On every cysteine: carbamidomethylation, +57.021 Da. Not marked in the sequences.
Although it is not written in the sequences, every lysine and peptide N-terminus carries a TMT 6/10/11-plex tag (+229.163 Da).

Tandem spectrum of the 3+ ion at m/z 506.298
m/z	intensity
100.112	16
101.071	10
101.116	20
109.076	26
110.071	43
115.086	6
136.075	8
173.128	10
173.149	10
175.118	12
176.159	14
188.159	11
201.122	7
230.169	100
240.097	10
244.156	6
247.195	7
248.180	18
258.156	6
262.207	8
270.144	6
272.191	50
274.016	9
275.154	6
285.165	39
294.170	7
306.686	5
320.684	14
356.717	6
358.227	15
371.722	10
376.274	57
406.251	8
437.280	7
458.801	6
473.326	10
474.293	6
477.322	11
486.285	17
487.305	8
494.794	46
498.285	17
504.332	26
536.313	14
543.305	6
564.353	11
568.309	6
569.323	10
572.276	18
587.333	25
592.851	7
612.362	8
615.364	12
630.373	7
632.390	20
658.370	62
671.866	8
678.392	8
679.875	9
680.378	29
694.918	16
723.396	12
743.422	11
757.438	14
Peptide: QQTAVQQQK
Chance of being right: 0.99
Modifications: only the fixed ones; Elemental formula: C59[13C]8H115N17[15N]2O20; Monoisotopic mass: 1515.8775 Da; Matched intensity: 38%; Organism: Mus musculus; Order not fixed by the main ion series: none
Marked peaks: 376.27 [y1]; 504.33 [y2]; 632.39 [y3]; 358.23 [b1]; 486.29 [b2]; 587.33 [b3]; 658.37 [b4]; 757.44 [b5]; 487.31 [y2-NH3]; 244.16 [y2-NH3^2+]; 615.36 [y3-NH3]; 743.42 [y4-NH3]; 569.32 [b3-H2O]; 630.37 [a4]; 101.07 [immonium Q]; 230.17 [whole tag]

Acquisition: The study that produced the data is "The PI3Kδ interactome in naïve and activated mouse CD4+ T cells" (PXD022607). Species of origin: Mus musculus. Recorded for this sample: material: CD4+ T cell blasts; extract: streptavidin affinity purification; mixed: p110δ-AviTag vs control pull-down, unstimulated vs TCR-stimulated. The peptides come from proteins digested with trypsin. Instrument = Q Exactive Plus; fragmentation = HCD.